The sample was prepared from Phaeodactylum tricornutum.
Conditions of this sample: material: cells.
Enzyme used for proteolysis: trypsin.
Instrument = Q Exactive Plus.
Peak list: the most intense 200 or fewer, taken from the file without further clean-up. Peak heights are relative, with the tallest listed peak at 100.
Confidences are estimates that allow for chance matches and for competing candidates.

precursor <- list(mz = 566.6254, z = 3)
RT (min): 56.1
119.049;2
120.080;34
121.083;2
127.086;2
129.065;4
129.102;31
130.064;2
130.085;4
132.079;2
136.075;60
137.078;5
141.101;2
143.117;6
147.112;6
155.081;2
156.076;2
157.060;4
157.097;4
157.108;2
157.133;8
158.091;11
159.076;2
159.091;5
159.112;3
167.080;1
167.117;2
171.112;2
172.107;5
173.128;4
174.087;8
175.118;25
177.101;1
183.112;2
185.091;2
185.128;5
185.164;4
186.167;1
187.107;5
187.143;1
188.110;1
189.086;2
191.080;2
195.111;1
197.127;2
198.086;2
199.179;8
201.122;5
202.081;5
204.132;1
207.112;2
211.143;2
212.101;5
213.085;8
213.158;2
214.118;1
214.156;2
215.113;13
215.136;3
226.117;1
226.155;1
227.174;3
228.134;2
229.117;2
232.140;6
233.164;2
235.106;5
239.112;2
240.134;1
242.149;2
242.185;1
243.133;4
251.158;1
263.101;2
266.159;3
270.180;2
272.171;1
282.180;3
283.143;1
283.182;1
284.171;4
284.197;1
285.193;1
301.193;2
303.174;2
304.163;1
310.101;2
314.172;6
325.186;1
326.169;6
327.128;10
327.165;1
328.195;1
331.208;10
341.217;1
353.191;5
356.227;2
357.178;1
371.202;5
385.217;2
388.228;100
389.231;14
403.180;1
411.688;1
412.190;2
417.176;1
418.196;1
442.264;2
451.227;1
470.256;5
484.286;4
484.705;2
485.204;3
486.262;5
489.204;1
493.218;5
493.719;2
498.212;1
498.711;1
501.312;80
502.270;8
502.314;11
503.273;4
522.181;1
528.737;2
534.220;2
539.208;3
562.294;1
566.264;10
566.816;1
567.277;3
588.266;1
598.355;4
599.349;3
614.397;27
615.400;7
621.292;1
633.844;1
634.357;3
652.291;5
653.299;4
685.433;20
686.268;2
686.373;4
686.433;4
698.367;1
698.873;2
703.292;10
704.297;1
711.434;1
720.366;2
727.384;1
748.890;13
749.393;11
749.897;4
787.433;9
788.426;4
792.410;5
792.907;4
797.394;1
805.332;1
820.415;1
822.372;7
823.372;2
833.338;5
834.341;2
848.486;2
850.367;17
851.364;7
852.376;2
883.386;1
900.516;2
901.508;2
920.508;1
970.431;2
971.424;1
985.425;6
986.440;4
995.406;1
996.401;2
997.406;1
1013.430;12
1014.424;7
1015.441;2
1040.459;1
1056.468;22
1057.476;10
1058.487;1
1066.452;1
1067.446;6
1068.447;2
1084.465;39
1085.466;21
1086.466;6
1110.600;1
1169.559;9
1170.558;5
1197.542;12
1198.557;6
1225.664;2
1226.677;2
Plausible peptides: {"NSTERDFYAILGVGR": "high"}
Chemical formula: C74H116N22O24; Bond coverage: 14 of 14; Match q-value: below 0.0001; From protein: Molecular chaperone DnaJ (PTTT1_LOCUS7424, A0A8J9S3G5); Protein positions: 67-81; Organism: Phaeodactylum tricornutum; Neutral mass: 1696.854 Da
Labelled peaks: y4 388.23, y5 501.31, Imm-Y 136.08, b9 1084.47, Imm-F 120.08, int(GV-CO) 129.10, y6 614.40, y1 175.12, a9 1056.47, b9 iso1 1085.47, y7 685.43, b7 850.37, y4 iso1 389.23, y13^2 748.89, y2-NH3 215.11, b10 1197.54, b8 1013.43, y1-NH3 158.09, y13^2 iso1 749.39, y5 iso1 502.31, b6 703.29, a9 iso1 1057.48, y3 331.21, a10 1169.56, int(AI-CO) 157.13, a2 174.09, int(IL-CO) 199.18, y6 iso1 615.40, a7 822.37, b7 iso1 851.36, b9-NH3 1067.45, y2 232.14, int(LG-CO) 143.12, b9 iso2 1086.47, b7-NH3 833.34, int(AI) 185.13, int(YA) 235.11, y14^2 792.41, b2 202.08, a10 iso1 1170.56, Imm-Y iso1 137.08, y4-NH3 371.20, int(GV) 157.10, y13^2 iso2 749.90, y14^2 iso1 792.91, y7 iso1 686.43, y5-NH3 484.29, int(IL) 227.17, b9-NH3 iso1 1068.45, b7-NH3 iso1 834.34, Imm-F iso1 121.08, int(DF) 263.10, b8-NH3 996.40, int(LG) 171.11, int(YA-CO) 207.11, y12^2 iso1 698.87, int(ST) 189.09, b9-NH3^2 534.22, a7 iso1 823.37, y1-H2O 157.11, int(LGV) 270.18, b6-NH3 686.27, int(ILG) 284.20, y5^2 251.16, int(GVG) 214.12, b7-NH3^2 417.18, b5 588.27, a9 iso2 1058.49, y12^2 698.37, b9-H2O 1066.45, y11^2 633.84, y10 1110.60, b8-NH3 iso1 997.41, b8-H2O^2 iso1 498.71, b8-H2O^2 498.21, b6 iso1 704.30